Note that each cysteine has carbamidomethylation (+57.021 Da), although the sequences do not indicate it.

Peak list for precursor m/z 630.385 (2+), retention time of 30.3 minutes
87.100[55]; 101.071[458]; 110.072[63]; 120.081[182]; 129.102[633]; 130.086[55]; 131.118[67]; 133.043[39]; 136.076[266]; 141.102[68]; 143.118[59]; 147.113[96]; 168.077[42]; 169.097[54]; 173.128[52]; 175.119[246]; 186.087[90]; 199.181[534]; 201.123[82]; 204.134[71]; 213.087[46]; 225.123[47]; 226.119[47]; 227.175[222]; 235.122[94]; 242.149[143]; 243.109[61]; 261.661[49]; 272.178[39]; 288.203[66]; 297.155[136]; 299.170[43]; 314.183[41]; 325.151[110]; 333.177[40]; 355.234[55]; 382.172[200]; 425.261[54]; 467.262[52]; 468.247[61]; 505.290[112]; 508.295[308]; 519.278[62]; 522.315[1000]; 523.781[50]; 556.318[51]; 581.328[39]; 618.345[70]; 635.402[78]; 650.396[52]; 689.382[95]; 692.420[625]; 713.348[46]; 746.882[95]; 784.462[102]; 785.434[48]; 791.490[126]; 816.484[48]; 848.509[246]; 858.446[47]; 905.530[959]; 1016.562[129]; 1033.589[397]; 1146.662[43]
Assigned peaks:
- y4, 522.315
- y9, 905.530
- y6, 692.420
- a2, 199.181
- Q immonium, 101.071
- y10, 1033.589
- y1, 175.119
- y8, 848.509
- b2, 227.175
- LQ internal, 242.149
- y10-NH3, 1016.562
- y7, 791.490
- y4-NH3, 505.290
- QG internal, 186.087
- y5, 635.402
- y2, 288.203
- H immonium, 110.072
- QGG internal, 243.109
- b3, 355.234
- y3, 425.261
- LQG internal, 299.170
Sequences that fit:
1. ILQGGVGIPHIR	0.99
Formula: C57H98N18O14
Theoretical neutral mass: 1258.7510 Da
Intensity explained: 59%
Backbone bonds with an ion: 10 of 11
From protein: Casein kinase I isoform alpha (CSNK1A1, P48729)
Measured neutral mass: 1258.755 Da

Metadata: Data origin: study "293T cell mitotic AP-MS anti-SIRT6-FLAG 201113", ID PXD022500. The origin of the sample is Homo sapiens. Experimental condition: strain: HEK293T; material: cells; treatment: paclitaxel (mitotic arrest); time: mitosis; medium: DMEM with 10% fetal bovine serum; extract: anti-FLAG immunoprecipitation, in-gel digest. Enzymatic digestion was performed using trypsin. Instrument = Q Exactive HF; fragmentation = HCD.